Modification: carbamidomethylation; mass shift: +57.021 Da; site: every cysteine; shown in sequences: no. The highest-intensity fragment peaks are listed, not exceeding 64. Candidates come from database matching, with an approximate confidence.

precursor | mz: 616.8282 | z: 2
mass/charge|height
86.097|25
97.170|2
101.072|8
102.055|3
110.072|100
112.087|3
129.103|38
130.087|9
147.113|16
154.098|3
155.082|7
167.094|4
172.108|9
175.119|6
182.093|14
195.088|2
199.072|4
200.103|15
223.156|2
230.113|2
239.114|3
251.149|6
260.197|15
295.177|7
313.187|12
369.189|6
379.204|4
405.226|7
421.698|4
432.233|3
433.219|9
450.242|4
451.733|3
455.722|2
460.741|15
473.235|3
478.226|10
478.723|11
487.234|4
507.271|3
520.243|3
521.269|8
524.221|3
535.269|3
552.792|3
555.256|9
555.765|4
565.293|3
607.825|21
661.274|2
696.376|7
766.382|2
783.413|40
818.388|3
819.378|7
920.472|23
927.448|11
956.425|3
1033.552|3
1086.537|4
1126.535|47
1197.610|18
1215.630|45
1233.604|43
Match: QALHSGQNHLK (99%)
PTMs: none
Formula: C52H85N19O16
Monoisotopic mass: 1231.6422 Da
Precursor error: -0.3 ppm
Explained intensity: 63%
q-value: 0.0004
Taxon: Mus musculus
Ion assignments:
86.097 → imm. L/I
101.072 → a1
110.072 → imm. H
129.103 → y1-H2O
130.087 → y1-NH3
147.113 → y1
172.108 → a2
182.093 → b2-H2O
200.103 → b2
223.156 → internal LH-CO
251.149 → internal LH
260.197 → y2
295.177 → b3-H2O
313.187 → b3
432.233 → b4-H2O
433.219 → b4-NH3
450.242 → b4
451.733 → y8-H2O^2
460.741 → y8^2
478.226 → b9-H2O^2
478.723 → b9-NH3^2
487.234 → b9^2
535.269 → b10-NH3^2
607.825 → precursor-H2O^2
696.376 → y6
766.382 → y7-NH3
783.413 → y7
818.388 → b8-H2O
819.378 → b8-NH3
920.472 → y8
956.425 → b9-NH3
1033.552 → y9
1086.537 → b10

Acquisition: Source organism: Mus musculus. Sample details: strain: NOD; material: pancreatic islets. Peptides were produced with trypsin as the protease. These spectra were measured on timsTOF. Fragment peaks have been charge-reduced to 1+ wherever their charge could be determined.